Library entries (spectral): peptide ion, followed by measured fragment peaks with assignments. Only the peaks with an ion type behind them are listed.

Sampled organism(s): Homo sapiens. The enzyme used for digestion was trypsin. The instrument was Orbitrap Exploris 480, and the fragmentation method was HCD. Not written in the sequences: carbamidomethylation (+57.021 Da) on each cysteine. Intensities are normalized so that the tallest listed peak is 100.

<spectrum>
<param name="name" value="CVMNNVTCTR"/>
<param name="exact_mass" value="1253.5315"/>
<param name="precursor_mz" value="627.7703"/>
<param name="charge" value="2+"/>
<mzs>232.111 260.105 537.241 636.310 750.352 864.397 995.436</mzs>
<intensities>90 39 34 17 22 40 100</intensities>
<assignment>"a2" "b2" "y4" "y5" "y6" "y7" "y8"</assignment>
</spectrum>
Estimated probability: 99%